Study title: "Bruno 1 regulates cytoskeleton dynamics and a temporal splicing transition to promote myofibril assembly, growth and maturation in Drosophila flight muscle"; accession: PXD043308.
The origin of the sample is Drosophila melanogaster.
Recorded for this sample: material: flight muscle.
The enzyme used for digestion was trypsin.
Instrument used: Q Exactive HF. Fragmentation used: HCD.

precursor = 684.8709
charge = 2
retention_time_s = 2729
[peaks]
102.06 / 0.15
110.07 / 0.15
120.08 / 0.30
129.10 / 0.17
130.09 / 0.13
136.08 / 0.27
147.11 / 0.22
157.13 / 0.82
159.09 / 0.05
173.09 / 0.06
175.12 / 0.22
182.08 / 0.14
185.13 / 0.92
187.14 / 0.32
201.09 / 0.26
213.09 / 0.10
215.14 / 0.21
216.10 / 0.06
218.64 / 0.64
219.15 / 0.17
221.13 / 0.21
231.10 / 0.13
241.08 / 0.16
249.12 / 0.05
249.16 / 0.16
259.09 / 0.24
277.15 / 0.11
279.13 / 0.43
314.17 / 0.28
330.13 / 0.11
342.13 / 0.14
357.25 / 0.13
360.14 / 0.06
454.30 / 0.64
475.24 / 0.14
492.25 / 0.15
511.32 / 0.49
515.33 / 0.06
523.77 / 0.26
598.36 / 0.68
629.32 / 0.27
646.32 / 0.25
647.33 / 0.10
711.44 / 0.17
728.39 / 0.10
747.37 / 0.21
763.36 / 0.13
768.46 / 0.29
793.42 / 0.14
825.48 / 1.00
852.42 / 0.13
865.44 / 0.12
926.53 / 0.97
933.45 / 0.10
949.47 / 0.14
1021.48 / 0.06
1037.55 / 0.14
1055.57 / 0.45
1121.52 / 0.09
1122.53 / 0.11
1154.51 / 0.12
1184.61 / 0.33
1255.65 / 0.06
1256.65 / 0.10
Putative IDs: {"LAEETGGLSGPPLK": "99%"}
Mods: none
Calculated mass: 1367.7296 Da
Explained intensity: 59%
Measured neutral mass: 1367.727 Da
Residues whose order the peaks leave open: P12-L13
What each peak is: 147.11 y1, 357.25 y3, 454.30 y4, 511.32 y5, 598.36 y6, 711.44 y7, 768.46 y8, 825.48 y9, 926.53 y10, 1055.57 y11, 1184.61 y12, 1255.65 y13, 185.13 b2, 314.17 b3, 129.10 y1-H2O, 130.09 y1-NH3, 157.13 a2, 173.09 int AE-CO, 201.09 int AE, 213.09 int ET-H2O, 216.10 int TGG, 231.10 int ET, 241.08 int EE-H2O, 259.09 int EE, 330.13 int AEE, 342.13 int EET-H2O, 360.14 int EET, 102.06 immonium E